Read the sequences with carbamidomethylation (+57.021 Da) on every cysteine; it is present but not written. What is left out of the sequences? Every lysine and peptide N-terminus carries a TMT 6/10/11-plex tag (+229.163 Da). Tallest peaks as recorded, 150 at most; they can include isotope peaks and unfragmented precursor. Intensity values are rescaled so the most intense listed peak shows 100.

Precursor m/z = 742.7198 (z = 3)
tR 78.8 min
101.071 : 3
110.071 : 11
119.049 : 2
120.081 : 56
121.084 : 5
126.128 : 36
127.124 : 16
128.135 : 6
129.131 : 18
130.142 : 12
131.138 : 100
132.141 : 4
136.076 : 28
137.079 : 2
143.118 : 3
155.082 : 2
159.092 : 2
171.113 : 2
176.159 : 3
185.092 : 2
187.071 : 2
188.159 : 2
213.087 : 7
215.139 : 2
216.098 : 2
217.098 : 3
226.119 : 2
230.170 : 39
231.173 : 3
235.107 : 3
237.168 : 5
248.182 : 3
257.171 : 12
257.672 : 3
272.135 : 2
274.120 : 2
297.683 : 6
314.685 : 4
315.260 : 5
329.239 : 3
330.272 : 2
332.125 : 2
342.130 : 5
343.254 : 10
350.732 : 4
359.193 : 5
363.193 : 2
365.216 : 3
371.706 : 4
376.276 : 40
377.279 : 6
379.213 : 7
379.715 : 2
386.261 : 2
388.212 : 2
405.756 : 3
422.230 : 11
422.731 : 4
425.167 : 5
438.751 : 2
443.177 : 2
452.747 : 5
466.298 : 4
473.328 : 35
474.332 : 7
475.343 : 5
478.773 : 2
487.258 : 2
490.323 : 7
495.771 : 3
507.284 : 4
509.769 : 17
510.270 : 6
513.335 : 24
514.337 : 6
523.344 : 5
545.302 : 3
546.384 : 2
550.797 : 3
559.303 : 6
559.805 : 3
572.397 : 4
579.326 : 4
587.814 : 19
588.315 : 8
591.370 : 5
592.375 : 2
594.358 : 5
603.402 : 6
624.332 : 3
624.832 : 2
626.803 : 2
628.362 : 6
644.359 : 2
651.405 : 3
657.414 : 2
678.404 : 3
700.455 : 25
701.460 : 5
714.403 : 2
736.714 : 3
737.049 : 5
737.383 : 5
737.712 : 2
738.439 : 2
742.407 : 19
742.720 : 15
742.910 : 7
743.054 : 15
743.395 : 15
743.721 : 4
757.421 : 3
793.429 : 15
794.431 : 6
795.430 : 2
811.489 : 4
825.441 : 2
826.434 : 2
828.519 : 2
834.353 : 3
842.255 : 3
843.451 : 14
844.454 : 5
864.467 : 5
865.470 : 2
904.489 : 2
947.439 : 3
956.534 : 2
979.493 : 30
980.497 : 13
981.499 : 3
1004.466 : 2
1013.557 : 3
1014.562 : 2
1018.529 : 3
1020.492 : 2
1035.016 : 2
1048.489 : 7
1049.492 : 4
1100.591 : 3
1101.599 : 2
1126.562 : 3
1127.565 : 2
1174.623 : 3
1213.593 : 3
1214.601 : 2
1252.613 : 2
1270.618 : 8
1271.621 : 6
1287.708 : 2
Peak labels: Imm-H (110.071), Imm-F (120.081), Imm-F M+1 (121.084), reporter (126.128), reporter (127.124), reporter (128.135), reporter (129.131), reporter (130.142), reporter (131.138), reporter M+1 (132.141), int(GI-CO) (143.118), int(GI) (171.113), int(DA) (187.071), int(IT) (215.139), int(TN) (216.098), int(FS-H2O) (217.098), whole tag (230.170), whole tag M+1 (231.173), int(FS) (235.107), y2^2 (257.171), y2^2 M+1 (257.672), y3^2 (314.685), a1 (315.260), b1 (343.254), int(SGIT) (359.193), y4-NH3^2 (363.193), y4^2 (371.706), y1 (376.276), y1 M+1 (377.279), y5^2 (422.230), y5^2 M+1 (422.731), y6^2 (478.773), b2 (490.323), y7^2 (507.284), y2 (513.335), y2 M+1 (514.337), y8^2 (550.797), b3 (591.370), b3 M+1 (592.375), y9^2 (624.332), y9^2 M+1 (624.832), y3 (628.362), b4 (678.404), p-H2O^3 (736.714), p-NH3^3 (737.049), p-NH3^3 M+1 (737.383), p-NH3^3 M+2 (737.712), p^3 (742.720), p^3 M+1 (743.054), p^3 M+2 (743.395), b5 (793.429), b5 M+1 (794.431), b5 M+2 (795.430), y5-H2O (825.441), y5 (843.451), y5 M+1 (844.454), b6 (864.467), b6 M+1 (865.470), y6 (956.534), b7 (979.493), b7 M+1 (980.497), b7 M+2 (981.499), y7 (1013.557), y7 M+1 (1014.562), y8 (1100.591), y8 M+1 (1101.599), b8 (1126.562), b8 M+1 (1127.565), b9 (1213.593), b9 M+1 (1214.601), b10-H2O (1252.613), b10 (1270.618), b10 M+1 (1271.621)
Peptide call: IFTSDADFSGITNDHK, 0.99
Mods: only the fixed ones | Elemental formula: C93[13C]8H154N22[15N]2O32 | Theoretical neutral mass: 2225.1370 Da | Mass error: +0.3 ppm | Bond coverage: 15 of 15 | Taxon: Bos taurus | Precursor neutral mass: 2225.138 Da | Order taken from the database: none
Probably mixed in: VHQYFNVGLIQPGAVK/3 at m/z 743.44, with b2 (466.298), y2 (475.343), y3 (546.384), b3 (594.358), y4 (603.402), y5 (700.455), b4 (757.421), y6 (828.519), b5 (904.489), b6 (1018.529), b8 (1174.623), b9 (1287.708)

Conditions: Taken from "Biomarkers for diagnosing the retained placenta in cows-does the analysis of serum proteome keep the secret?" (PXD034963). Organism(s): Bos taurus. Sample details: material: serum; time: 12-24 h after calving; mixed groups: retained placenta and physiologic puerperium samples plus pooled internal standard. For digestion, trypsin was used. For these measurements the instrument was Q Exactive.